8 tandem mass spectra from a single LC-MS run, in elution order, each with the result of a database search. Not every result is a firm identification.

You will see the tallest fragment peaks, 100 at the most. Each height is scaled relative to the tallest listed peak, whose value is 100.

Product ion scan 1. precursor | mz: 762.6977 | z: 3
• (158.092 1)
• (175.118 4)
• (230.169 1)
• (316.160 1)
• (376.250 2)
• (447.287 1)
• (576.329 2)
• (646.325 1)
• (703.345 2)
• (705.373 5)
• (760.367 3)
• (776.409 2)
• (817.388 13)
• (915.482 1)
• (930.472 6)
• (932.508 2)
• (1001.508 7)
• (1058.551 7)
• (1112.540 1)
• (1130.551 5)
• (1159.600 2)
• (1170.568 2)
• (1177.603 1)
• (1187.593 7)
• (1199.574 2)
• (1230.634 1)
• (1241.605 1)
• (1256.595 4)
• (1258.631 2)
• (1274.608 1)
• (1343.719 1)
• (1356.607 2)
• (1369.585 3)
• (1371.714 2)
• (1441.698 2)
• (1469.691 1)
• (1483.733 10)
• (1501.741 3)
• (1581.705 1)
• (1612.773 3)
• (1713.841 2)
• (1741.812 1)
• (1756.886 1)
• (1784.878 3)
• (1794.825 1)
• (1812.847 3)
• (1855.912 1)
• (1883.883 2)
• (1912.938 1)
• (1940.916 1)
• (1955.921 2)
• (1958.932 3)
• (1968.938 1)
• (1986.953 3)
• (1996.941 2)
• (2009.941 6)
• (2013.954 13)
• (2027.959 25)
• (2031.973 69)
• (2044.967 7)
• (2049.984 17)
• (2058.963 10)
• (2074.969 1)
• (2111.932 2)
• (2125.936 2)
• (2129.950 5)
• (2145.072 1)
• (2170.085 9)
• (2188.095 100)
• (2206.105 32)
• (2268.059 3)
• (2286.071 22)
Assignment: (+304.21)-AAEEARGS(+79.97)EALGGGGGGAAGTR [confident, 99%]
Modified residues: a TMTpro tag on the N-terminus and phosphorylation on S8
Chemical formula: C82[13C]7H150N29[15N]2O37P
Explained intensity: 29%
From protein: Sodium- and chloride-dependent GABA transporter 3 (Slc6a11, P31647)
Species: Rattus norvegicus
Explained peaks: 2286.07 p+ | 817.39 y11+ | 1483.73 y18-H3PO4+ | 1001.51 y13+ | 1058.55 b8-H3PO4+ | 1187.59 b9-H3PO4+ | 930.47 y12+ | 705.37 b4+ | 1130.55 y14+ | 175.12 y1+ | 1256.60 y16-H3PO4+ | 1612.77 y19-H3PO4+ | 760.37 y10+ | 1812.85 y21-H3PO4+ | 1784.88 b18-H3PO4+ | 1356.61 b10+ | 1258.63 b10-H3PO4+ | 932.51 b6+ | 576.33 b3+ | 1371.71 b11-H3PO4+ | 1713.84 b17-H3PO4+ | 703.35 y9+ | 776.41 b5+ | 1199.57 y15-H3PO4+ | 1441.70 a11+ | 376.25 b1+ | 1855.91 b19-H3PO4+ | 1469.69 b11+ | 1112.54 y14-H2O+ | 1581.71 y18+ | 1912.94 b20-H3PO4+ | 158.09 y1-NH3+ | 1741.81 y20-H3PO4+ | 646.33 y8+ | 447.29 b2+ | 316.16 y3-NH3+ | 915.48 b6-NH3+

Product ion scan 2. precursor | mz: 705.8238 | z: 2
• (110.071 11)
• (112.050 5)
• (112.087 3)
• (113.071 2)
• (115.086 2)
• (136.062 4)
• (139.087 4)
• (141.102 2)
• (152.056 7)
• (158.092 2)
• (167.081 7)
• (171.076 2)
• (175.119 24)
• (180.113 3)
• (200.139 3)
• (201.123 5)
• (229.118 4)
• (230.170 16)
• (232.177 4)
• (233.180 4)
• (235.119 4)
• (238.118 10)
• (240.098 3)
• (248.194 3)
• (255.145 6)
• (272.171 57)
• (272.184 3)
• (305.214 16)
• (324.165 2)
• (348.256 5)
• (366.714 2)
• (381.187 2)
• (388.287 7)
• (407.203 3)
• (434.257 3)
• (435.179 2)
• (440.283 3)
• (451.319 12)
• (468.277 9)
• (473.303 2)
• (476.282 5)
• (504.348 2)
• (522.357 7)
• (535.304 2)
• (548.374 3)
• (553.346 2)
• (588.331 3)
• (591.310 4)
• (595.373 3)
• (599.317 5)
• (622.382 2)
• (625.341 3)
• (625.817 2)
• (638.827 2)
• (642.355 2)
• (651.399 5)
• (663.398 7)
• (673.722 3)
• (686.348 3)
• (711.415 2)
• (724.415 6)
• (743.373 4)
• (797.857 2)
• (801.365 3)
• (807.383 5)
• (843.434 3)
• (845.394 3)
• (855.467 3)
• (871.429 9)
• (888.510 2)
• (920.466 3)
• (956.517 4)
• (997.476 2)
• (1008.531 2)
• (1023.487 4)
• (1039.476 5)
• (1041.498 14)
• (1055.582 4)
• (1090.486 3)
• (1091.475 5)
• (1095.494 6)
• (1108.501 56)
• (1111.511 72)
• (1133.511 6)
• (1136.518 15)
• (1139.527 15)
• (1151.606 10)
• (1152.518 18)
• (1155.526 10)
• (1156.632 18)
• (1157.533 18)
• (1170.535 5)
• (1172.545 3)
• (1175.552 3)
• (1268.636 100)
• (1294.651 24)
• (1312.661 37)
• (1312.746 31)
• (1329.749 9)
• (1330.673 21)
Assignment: (+304.21)-YMSGQTS(+79.97)PR [confident, 98%]
Modified residues: a TMTpro tag on the N-terminus and phosphorylation on S7
Chemical formula: C50[13C]7H93N14[15N]2O21PS
Explained intensity: 18%
From protein: RAB guanine nucleotide exchange factor 1 (Rabgef1, A0A8I6ABA8)
Species: Rattus norvegicus
Explained peaks: 272.17 y2+ | 175.12 y1+ | 305.21 intact tag | 1041.50 b7-H3PO4+ | 468.28 b1+ | 871.43 b5+ | 255.15 y2-NH3+ | 599.32 b2+ | 743.37 b4+ | 112.09 Imm-R-NH3 | 843.43 a5+ | 845.39 y8-H3PO4+ | 686.35 b3+ | 440.28 a1+ | 158.09 y1-NH3+

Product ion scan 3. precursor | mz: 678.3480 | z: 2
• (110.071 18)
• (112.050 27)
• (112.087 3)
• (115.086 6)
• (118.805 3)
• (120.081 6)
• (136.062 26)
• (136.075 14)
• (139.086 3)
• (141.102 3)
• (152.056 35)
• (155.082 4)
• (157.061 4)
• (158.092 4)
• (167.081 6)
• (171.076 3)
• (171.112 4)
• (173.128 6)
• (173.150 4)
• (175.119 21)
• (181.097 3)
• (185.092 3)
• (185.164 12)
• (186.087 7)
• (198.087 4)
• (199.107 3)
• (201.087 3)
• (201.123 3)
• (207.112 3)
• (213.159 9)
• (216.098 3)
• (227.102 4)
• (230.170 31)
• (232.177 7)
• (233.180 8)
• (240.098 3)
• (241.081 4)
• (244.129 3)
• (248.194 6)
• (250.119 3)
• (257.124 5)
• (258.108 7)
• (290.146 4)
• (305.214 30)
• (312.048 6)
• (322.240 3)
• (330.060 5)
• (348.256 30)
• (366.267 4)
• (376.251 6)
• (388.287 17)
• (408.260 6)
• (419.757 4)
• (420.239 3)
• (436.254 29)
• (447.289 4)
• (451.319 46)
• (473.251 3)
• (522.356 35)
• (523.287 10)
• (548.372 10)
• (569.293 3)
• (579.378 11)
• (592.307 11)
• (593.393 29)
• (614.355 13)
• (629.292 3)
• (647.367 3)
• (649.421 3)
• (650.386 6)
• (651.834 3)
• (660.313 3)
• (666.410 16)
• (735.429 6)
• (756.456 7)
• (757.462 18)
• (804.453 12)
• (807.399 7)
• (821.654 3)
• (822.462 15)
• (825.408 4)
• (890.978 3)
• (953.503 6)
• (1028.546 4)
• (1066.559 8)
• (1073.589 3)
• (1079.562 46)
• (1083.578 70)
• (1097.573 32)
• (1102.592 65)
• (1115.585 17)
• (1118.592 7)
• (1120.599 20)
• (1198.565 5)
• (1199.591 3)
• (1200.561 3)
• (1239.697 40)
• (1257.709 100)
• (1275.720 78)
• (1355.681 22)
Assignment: (+304.21)-MSS(+79.97)SGAK(+304.21) [fairly confident, 90%]
Modified residues: a TMTpro tag on the N-terminus, phosphorylation on S3 and a TMTpro tag on K7
Chemical formula: C41[13C]14H97N10[15N]4O20PS
Explained intensity: 19%
From protein: 2',3'-cyclic-nucleotide 3'-phosphodiesterase (Cnp, P13233)
Species: Rattus norvegicus
Explained peaks: 451.32 y1+ | 522.36 y2+ | 305.21 intact tag | 436.25 b1+ | 1355.68 p+ | 666.41 y4+ | 822.46 y6-H3PO4+ | 579.38 y3+ | 592.31 b3-H3PO4+ | 523.29 b2+ | 807.40 b6-H3PO4+ | 408.26 a1+ | 735.43 y5-H3PO4+

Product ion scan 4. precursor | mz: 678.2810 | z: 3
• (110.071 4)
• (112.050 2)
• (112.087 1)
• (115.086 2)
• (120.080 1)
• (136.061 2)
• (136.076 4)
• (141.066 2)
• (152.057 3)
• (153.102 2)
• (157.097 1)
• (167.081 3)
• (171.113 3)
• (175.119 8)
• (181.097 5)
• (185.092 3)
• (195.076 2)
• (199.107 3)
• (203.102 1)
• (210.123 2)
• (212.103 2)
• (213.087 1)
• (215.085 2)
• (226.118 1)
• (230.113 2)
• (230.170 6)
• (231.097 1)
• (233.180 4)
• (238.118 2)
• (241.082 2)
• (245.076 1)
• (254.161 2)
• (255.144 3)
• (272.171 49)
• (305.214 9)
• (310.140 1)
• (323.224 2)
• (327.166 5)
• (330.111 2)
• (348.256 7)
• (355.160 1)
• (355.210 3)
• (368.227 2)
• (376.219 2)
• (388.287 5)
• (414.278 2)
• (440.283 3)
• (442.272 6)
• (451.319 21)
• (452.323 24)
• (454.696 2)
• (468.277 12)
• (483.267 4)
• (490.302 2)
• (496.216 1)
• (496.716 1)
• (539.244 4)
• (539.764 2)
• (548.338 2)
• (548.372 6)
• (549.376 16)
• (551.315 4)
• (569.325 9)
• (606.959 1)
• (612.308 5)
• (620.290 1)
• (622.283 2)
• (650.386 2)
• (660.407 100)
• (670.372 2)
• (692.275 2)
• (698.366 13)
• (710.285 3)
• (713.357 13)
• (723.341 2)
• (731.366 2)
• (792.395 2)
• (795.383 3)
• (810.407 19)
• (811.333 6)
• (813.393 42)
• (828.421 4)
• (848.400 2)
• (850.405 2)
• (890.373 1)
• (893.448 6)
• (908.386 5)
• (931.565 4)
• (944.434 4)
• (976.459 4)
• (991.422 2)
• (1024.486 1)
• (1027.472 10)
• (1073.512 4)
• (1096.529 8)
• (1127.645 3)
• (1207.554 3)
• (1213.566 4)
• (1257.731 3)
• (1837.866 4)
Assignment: (+304.21)-YTEDMT(+79.97)PTEQT(+79.97)PR [confident, 99%]
Modified residues: a TMTpro tag on the N-terminus, phosphorylation on T6 and phosphorylation on T11
Chemical formula: C73[13C]7H128N18[15N]2O35P2S
Explained intensity: 41%
From protein: Prickle planar cell polarity protein 2 (Prickle2, A0ABK0LLG8)
Species: Rattus norvegicus
Explained peaks: 272.17 y2+ | 813.39 b4+ | 810.41 y7-H3PO4+ | 698.37 b3+ | 713.36 y6-H3PO4+ | 468.28 b1+ | 1027.47 b6-H3PO4+ | 569.33 b2+ | 305.21 intact tag | 175.12 y1+ | 811.33 y6+ | 908.39 y7+ | 612.31 y5-H3PO4+ | 944.43 b5+ | 136.08 Imm-Y | 483.27 y4-H3PO4+ | 551.32 b2-H2O+ | 355.21 y3-H3PO4+ | 795.38 b4-H2O+ | 440.28 a1+ | 710.29 y5+ | 255.14 y2-NH3+ | 454.70 y7++ | 670.37 a3+ | 991.42 y8-H3PO4+ | 254.16 y2-H2O+ | 692.28 y5-H2O+ | 890.37 y7-H2O+ | 496.72 y8-H3PO4++ iso1 | 112.09 Imm-R-NH3 | 496.22 y8-H3PO4++

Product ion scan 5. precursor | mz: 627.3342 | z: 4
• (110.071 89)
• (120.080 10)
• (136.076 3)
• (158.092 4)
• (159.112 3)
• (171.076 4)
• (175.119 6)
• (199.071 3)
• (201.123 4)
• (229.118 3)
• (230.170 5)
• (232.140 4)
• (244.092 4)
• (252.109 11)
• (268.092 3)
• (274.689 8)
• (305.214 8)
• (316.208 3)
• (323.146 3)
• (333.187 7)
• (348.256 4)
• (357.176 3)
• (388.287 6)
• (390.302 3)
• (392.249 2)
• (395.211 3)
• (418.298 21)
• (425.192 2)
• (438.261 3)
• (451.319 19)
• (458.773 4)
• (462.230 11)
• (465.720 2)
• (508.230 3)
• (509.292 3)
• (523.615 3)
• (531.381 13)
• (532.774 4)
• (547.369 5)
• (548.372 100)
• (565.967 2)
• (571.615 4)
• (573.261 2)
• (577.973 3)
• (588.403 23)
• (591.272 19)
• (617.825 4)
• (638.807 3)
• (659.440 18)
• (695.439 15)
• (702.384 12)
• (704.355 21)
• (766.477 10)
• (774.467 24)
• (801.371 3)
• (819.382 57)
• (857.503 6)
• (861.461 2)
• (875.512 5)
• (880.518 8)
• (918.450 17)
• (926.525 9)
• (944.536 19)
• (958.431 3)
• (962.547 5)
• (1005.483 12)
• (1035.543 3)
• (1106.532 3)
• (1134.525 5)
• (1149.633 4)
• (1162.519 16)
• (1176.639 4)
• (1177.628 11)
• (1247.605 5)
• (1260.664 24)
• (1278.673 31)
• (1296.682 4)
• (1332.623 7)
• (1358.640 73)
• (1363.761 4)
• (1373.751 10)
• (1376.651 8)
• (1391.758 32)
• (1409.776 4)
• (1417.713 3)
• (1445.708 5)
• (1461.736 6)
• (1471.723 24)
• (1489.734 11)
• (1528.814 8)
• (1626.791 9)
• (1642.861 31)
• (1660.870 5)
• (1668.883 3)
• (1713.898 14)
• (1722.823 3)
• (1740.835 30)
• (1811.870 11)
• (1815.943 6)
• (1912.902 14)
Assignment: (+304.21)-DRGS(+79.97)SAGFLTLHNAFPK(+304.21) [tentative, 50%] / (+304.21)-DRGSS(+79.97)AGFLTLHNAFPK(+304.21) [tentative, 50%]
Positional isomers that this scan does not fully resolve.
From protein: Voltage-dependent calcium channel gamma-8 subunit (Cacng8, Q8VHW5)
Species: Rattus norvegicus
Explained peaks for the first candidate: 548.37 y2+ | 110.07 Imm-H | 1358.64 b10-H2O+ | 1391.76 b11-H3PO4+ | 1278.67 b10-H3PO4+ | 1642.86 b13-H3PO4+ | 1740.84 b13+ | 1471.72 b11-H2O+ | 451.32 y1+ | 1162.52 b8+ | 695.44 y3+ | 1713.90 b14-H3PO4+ | 702.38 b4-H3PO4+ | 252.11 int HN | 1489.73 b11+ | 1811.87 b14+ | 1177.63 b9-H3PO4+ | 120.08 Imm-F | 766.48 y4+ | 1626.79 b12+ | 1376.65 b10+ | 880.52 y5+ | 305.21 intact tag | 274.69 y2++ | 1528.81 b12-H3PO4+ | 1461.74 a11+ | 1134.53 a8+ | 532.77 b8-H3PO4++ | 395.21 b5-H3PO4++ | 958.43 b6+ | 1722.82 b13-H2O+ | 509.29 y6++ | 323.15 int HNA | 508.23 b7++ | 392.25 a1+

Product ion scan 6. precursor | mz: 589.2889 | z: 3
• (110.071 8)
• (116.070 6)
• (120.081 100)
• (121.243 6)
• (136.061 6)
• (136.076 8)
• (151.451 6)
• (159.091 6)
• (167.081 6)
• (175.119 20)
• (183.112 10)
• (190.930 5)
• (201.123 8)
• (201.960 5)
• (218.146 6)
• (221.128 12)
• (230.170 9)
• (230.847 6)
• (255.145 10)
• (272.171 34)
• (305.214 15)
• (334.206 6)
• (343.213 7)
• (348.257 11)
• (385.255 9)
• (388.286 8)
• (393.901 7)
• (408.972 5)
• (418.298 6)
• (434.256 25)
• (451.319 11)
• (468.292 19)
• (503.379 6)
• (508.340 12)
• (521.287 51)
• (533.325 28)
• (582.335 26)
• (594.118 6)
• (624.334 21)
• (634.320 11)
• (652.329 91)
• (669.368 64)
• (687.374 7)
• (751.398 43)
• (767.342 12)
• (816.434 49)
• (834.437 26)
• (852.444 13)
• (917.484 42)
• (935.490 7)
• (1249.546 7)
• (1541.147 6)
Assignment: (+304.21)-ESMVTFSNT(+79.97)LPR [confident, 99%]
Modified residues: a TMTpro tag on the N-terminus and phosphorylation on T9
Chemical formula: C67[13C]7H122N17[15N]2O26PS
Explained intensity: 75%
From protein: Phospholipid phosphatase-related protein type 4 (Plppr4, Q7TMB7)
Species: Rattus norvegicus
Explained peaks: 120.08 Imm-F | 652.33 b3+ | 669.37 y6-H3PO4+ | 521.29 b2+ | 816.43 y7-H3PO4+ | 751.40 b4+ | 917.48 y8-H3PO4+ | 272.17 y2+ | 582.34 y5-H3PO4+ | 834.44 b5-H2O+ | 434.26 b1+ | 624.33 a3+ | 175.12 y1+ | 468.29 y4-H3PO4+ | 305.21 intact tag | 852.44 b5+ | 767.34 y6+ | 634.32 b3-H2O+ | 183.11 int VT-H2O | 255.15 y2-NH3+ | 385.26 y3+ | 201.12 int VT

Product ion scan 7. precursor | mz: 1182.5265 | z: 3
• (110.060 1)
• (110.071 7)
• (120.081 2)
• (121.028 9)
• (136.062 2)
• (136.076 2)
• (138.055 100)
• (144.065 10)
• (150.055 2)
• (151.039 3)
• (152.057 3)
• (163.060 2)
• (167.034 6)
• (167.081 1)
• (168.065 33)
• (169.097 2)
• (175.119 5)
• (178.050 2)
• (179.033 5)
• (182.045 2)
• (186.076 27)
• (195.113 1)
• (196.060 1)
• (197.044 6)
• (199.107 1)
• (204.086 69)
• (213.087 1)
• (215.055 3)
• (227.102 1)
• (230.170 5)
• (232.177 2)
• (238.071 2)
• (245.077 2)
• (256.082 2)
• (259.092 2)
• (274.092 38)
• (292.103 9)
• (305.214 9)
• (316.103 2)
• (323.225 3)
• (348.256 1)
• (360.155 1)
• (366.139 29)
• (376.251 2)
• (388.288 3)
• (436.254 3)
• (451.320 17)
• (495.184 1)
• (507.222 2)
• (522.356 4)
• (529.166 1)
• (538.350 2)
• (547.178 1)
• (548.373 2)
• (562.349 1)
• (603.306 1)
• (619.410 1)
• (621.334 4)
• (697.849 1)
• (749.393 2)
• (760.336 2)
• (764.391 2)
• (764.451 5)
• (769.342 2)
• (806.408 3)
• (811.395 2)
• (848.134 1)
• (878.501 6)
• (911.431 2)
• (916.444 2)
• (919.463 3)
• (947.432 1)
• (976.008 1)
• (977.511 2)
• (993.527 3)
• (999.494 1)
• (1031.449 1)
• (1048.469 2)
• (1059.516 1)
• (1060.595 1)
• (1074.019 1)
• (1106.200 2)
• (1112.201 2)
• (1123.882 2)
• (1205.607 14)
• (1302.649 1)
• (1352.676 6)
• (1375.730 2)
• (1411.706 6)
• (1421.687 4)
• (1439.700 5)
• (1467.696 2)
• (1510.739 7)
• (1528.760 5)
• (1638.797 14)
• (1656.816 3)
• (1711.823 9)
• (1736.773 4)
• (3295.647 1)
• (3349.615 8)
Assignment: (+304.21)-MGQAGS(+79.97)TISNS(+79.97)HAQPFDFPDDNQNAK(+304.21) [doubtful, 35%] / (+304.21)-MGQAGS(+79.97)TIS(+79.97)NSHAQPFDFPDDNQNAK(+304.21) [doubtful, 25%] / (+304.21)-MGQAGST(+79.97)ISNS(+79.97)HAQPFDFPDDNQNAK(+304.21) [doubtful, 15%] / (+304.21)-MGQAGST(+79.97)IS(+79.97)NSHAQPFDFPDDNQNAK(+304.21) [doubtful, 10%]
Positional isomers that this scan does not fully resolve.
From protein: Gap junction alpha-1 protein (Gja1, P08050)
Species: Rattus norvegicus
Explained peaks for the first candidate: 451.32 y1+ | 1205.61 y8+ | 305.21 intact tag | 1711.82 y12+ | 110.07 Imm-H | 878.50 y5+ | 1352.68 y9+ | 764.45 y4+ | 1736.77 b14-H3PO4+ | 522.36 y2+ | 621.33 b3+ | 993.53 y6+ | 919.46 b7-H3PO4+ | 436.25 b1+ | 769.34 b12-H3PO4++ | 120.08 Imm-F | 911.43 y13-H2O++ | 1467.70 y10+ | 749.39 b5+ | 1048.47 b17-H3PO4++ | 603.31 y8++

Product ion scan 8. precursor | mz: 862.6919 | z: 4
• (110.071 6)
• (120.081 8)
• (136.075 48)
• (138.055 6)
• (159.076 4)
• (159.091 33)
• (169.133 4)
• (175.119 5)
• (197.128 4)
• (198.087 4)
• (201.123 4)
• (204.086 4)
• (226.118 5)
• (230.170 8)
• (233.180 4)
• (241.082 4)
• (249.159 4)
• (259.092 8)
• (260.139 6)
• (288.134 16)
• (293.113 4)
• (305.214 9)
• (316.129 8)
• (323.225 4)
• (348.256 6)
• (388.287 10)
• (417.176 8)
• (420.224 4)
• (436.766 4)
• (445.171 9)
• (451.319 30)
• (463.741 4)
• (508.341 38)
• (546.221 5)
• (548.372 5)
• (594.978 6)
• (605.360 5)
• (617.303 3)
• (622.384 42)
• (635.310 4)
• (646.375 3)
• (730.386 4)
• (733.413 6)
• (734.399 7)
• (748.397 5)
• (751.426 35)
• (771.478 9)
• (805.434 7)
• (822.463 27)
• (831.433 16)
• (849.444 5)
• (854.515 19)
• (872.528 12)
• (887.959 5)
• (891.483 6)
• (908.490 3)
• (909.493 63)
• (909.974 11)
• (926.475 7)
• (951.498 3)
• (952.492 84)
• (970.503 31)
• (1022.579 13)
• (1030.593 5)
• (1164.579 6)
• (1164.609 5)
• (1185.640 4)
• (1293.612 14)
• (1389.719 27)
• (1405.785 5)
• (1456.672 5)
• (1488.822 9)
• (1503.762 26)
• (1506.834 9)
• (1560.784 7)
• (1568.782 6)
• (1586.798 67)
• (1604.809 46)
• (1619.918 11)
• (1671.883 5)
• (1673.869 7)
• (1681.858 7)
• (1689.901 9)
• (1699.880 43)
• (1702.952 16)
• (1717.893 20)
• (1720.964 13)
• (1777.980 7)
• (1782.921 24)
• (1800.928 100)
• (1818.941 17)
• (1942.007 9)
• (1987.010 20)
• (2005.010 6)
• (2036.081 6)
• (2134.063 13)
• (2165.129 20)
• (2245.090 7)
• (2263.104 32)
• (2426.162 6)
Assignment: (+304.21)-RQS(+79.97)LTPPPQNTITWEEYISAENGK(+304.21) [leaning, 75%] / (+304.21)-RQSLT(+79.97)PPPQNTITWEEYISAENGK(+304.21) [doubtful, 20%]
Positional isomers that this scan does not fully resolve.
Explained peaks for the first candidate: 1800.93 b13-H2O+ | 952.49 b5-H2O+ | 1586.80 b11-H2O+ | 909.49 y6+ | 136.08 Imm-Y | 1604.81 b11+ | 1699.88 b12-H2O+ | 622.38 y3+ | 508.34 y2+ | 751.43 y4+ | 159.09 Imm-W | 2263.10 b16+ | 970.50 b5+ | 451.32 y1+ | 822.46 y5+ | 1389.72 b9+ | 1503.76 b10+ | 1717.89 b12+ | 2165.13 b16-H3PO4+ | 1987.01 b14-H2O+ | 1818.94 b13+ | 288.13 int TW | 2134.06 b15+ | 1720.96 b13-H3PO4+ | 1022.58 y7+ | 872.53 b5-H3PO4+ | 909.97 b13++ | 1619.92 b12-H3PO4+ | 771.48 b4-H3PO4+ | 305.21 intact tag | 1506.83 b11-H3PO4+ | 1689.90 a12+ | 445.17 int WEE | 417.18 int TWE | 316.13 int WE | 259.09 int EE | 2245.09 b16-H2O+ | 734.40 y4-NH3+ | 805.43 y5-NH3+ | 2426.16 b17+ | 260.14 int TW-CO | 733.41 y4-H2O+ | 2005.01 b14+ | 2036.08 b15-H3PO4+ | 891.48 y6-H2O+ | 1405.79 b10-H3PO4+ | 226.12 int PQ | 1164.61 b7+ | 605.36 y3-NH3+ | 546.22 int TWEE | 159.08 int SA | 635.31 int PPPQNT | 420.22 int PPPQ | 201.12 int IS | 436.77 b5-H3PO4++ | 241.08 int EE-H2O | 1185.64 y8+ | 293.11 int EY | 646.38 b9-H3PO4++

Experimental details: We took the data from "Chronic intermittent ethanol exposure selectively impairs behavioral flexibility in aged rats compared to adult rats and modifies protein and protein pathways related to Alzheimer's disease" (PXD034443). The analysed material came from Rattus norvegicus. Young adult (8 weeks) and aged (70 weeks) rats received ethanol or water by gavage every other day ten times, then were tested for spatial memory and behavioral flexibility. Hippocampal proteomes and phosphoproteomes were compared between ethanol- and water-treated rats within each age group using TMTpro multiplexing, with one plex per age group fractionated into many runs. Cleavage enzyme: trypsin. Instrument = Q Exactive HF.